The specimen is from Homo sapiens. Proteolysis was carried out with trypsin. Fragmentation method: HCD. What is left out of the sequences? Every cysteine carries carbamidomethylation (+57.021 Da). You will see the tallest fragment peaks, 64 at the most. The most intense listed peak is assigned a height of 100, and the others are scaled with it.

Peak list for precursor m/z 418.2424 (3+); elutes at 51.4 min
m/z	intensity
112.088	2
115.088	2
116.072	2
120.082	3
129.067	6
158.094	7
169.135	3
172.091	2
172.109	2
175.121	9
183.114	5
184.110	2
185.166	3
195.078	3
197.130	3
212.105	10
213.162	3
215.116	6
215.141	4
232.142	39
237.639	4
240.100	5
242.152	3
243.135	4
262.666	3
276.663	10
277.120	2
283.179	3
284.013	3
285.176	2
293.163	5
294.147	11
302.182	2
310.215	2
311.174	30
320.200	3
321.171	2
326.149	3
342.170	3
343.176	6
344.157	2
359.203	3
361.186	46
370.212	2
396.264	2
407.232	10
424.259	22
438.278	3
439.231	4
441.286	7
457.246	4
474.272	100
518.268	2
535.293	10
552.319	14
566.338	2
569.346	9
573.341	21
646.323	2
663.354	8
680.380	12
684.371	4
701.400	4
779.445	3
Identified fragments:
  175.121 y1
  232.142 y2
  361.186 y3
  474.272 y4
  237.639 y4^2
  573.341 y5
  701.400 y6
  212.105 b2
  311.174 b3
  424.259 b4
  552.319 b5
  680.380 b6
  779.445 b7
  158.094 y1-NH3
  215.116 y2-NH3
  343.176 y3-H2O
  344.157 y3-NH3
  172.091 y3-H2O^2
  457.246 y4-NH3
  684.371 y6-NH3
  195.078 b2-NH3
  293.163 b3-H2O
  294.147 b3-NH3
  407.232 b4-NH3
  535.293 b5-NH3
  663.354 b6-NH3
  184.110 a2
  283.179 a3
  396.264 a4
  169.135 internal PV-CO
  185.166 internal VL-CO
  197.130 internal PV
  213.162 internal VL
  215.141 internal LE-CO
  242.152 internal LQ
  243.135 internal LE
  310.215 internal PVL
  370.212 internal LQQ
  438.278 internal PVLQ
  566.338 internal PVLQQ
  112.088 R-NH3 immonium
Proposed sequence: NPVLQQVLEGR, probability 99%
Mods: none
Precursor mass error: +9.4 ppm
Matched intensity: 84%
Species: Homo sapiens
Residues the ladder does not order: N1-P2